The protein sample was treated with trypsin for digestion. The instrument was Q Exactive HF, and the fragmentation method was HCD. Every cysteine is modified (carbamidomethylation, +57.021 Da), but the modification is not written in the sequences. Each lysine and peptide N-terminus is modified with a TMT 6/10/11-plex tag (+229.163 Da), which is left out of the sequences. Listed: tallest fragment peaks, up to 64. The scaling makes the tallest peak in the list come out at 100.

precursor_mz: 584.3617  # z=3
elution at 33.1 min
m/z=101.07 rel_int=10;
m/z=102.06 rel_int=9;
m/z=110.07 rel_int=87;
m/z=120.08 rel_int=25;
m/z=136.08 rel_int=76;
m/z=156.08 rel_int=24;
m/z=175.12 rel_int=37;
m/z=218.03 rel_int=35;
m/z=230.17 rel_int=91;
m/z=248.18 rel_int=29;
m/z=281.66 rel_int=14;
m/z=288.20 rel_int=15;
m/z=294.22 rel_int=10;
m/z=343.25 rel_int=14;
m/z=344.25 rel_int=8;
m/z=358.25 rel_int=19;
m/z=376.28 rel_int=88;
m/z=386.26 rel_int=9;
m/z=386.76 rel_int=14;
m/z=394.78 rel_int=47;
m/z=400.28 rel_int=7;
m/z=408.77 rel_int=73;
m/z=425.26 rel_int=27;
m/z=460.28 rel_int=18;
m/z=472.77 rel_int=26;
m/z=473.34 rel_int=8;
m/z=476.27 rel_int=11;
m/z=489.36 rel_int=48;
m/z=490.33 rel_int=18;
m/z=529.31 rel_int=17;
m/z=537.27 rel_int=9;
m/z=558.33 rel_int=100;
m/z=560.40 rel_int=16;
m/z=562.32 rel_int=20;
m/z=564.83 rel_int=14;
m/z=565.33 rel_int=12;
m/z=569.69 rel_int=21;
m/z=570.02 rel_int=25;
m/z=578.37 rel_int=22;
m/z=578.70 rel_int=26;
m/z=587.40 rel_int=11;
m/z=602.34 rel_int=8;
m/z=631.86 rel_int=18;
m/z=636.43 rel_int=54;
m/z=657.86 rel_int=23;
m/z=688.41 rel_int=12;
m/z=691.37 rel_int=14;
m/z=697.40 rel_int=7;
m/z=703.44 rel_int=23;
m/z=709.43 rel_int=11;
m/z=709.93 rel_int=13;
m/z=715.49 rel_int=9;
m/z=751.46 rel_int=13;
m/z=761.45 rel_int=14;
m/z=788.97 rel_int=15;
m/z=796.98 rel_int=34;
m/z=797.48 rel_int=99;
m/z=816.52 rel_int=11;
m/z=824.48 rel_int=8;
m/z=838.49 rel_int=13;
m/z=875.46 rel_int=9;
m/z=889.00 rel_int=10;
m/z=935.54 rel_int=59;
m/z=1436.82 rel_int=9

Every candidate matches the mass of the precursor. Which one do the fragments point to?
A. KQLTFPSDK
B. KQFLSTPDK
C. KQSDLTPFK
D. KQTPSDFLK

KQTPSDFLK, labeled D. Match counts for b and y ions: 5 for A, 5 for B, 5 for C and 13 for D.

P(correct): 99%
Identified fragments:
- immonium Q, 101.07
- immonium F, 120.08
- cleaved tag, 230.17
- b1^2, 294.22
- b2^2, 358.25
- y1, 376.28
- b3^2, 408.77
- y2, 489.36
- b6^2, 558.33
- parent-18^3, 578.37
- parent-18^3 13C, 578.70
- b7^2, 631.86
- y3, 636.43
- b8^2, 688.41
- b2, 715.49
- y4, 751.46
- y5, 838.49
- y6, 935.54
Likely interfering peptide: IFVGGIKEDTEEHHLR (4+), giving y1 175.12, y2 288.20, y3 425.26, b2 490.33, y4 562.32, y5 691.37, b5 703.44, b6 816.52